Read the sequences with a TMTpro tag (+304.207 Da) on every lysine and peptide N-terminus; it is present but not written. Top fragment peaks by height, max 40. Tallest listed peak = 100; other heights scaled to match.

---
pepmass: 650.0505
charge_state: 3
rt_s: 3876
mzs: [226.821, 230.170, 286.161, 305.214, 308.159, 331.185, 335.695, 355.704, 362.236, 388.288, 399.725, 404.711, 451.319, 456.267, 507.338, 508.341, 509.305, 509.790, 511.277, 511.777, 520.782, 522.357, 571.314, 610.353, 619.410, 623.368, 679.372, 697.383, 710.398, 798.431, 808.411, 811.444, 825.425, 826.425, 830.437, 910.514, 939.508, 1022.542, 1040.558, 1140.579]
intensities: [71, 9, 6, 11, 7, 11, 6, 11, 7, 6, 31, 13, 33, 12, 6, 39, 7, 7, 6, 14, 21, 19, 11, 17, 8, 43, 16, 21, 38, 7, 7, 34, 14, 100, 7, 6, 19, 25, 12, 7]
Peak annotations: b2²⁺ = 286.161 | intact tag = 305.214 | b3²⁺ = 335.695 | b4²⁺ = 399.725 | y1 = 451.319 | b5²⁺ = 456.267 | y2 = 522.357 | b2 = 571.314
Ranking:
1. EHVQLLSDSLAK - very high, 99%
Modified residues: only the fixed ones; Molecular formula: C74[13C]14H148N18[15N]4O26; Theoretical neutral mass: 1947.1286 Da; Explained intensity: 17%; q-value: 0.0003; From protein: Uncharacterized protein (Bd0885, Q6MPG9); Organism: Bdellovibrio bacteriovorus; Neutral mass: 1947.130 Da; Order not fixed by the main ion series: E1-H2, L6-L10

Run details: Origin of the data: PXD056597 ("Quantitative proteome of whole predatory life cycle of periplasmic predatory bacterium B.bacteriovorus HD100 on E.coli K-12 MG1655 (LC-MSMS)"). Sample species: Bdellovibrio bacteriovorus HD100. Sample details: strain: HD100 and K-12 MG1655; material: cell pellet; genotype: wild type; medium: Ca/HEPES buffer. Digestion: trypsin. Instrument of acquisition: Orbitrap Fusion Lumos.